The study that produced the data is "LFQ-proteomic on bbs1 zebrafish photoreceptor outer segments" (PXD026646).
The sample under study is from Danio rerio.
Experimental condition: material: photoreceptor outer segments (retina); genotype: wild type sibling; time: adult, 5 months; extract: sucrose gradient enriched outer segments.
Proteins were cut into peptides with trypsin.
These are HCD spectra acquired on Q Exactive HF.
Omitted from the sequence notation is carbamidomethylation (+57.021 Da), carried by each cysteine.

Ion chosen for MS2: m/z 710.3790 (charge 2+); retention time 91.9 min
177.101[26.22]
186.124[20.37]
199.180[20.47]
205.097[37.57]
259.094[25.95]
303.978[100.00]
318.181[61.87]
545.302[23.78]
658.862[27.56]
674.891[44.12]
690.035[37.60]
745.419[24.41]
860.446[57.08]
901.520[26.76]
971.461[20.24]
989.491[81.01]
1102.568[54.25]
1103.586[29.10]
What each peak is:
- 545.302: y4
- 745.419: y6
- 860.446: y7
- 989.491: y8
- 1102.568: y9
- 205.097: b2
- 318.181: b3
- 177.101: a2
Candidate: GFLLEDTVEQLR - 0.99
Modified residues: none
Calculated mass: 1418.7405 Da
Bonds covered: 6 of 11
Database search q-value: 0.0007
Source protein: Methionine--tRNA ligase, cytoplasmic (mars1, A0AB32TPL0)
Position in protein: 404-415
Taxon: Danio rerio
Observed mass: 1418.743 Da